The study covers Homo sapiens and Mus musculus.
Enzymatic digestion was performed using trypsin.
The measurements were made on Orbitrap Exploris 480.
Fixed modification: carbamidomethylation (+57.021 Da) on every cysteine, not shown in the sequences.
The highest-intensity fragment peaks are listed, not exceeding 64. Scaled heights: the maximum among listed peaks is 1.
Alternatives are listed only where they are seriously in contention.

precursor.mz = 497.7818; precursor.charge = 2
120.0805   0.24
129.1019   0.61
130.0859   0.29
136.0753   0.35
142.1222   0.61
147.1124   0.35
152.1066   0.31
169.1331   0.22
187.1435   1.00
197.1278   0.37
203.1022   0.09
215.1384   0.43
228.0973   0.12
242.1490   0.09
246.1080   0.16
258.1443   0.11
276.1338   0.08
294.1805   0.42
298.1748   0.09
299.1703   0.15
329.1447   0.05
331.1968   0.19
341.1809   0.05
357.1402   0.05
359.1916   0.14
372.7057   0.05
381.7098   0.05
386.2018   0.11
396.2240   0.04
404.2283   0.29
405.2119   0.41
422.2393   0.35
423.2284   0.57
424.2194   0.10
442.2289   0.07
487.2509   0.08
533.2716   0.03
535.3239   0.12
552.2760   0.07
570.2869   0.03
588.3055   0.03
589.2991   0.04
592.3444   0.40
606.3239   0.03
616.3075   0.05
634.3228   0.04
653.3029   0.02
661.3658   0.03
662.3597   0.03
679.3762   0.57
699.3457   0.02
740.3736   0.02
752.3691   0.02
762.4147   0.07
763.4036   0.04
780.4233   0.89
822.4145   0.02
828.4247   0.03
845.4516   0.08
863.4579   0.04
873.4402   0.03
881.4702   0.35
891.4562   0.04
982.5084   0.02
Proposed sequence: LTTSGIQFK
Est. probability: 99%
Modifications: none | Monoisotopic mass: 993.5495 Da | Share of listed intensity explained: 72% | Precursor neutral mass: 993.549 Da
Interpreted peaks:
  120.0805 imm. F
  129.1019 y1-H2O
  130.0859 y1-NH3
  147.1124 y1
  187.1435 a2
  197.1278 b2-H2O
  203.1022 TT internal
  215.1384 b2
  228.0973 TSG-H2O internal
  242.1490 IQ internal
  246.1080 TSG internal
  258.1443 SGI internal
  276.1338 QF internal
  294.1805 y2
  298.1748 b3-H2O
  299.1703 GIQ internal
  359.1916 TSGI internal
  381.7098 y7-H2O++
  386.2018 SGIQ internal
  404.2283 y3-H2O
  405.2119 y3-NH3
  422.2393 y3
  442.2289 b5-H2O
  535.3239 y4
  592.3444 y5
  661.3658 y6-H2O
  679.3762 y6
  762.4147 y7-H2O
  763.4036 y7-NH3
  780.4233 y7
  863.4579 y8-H2O
  881.4702 y8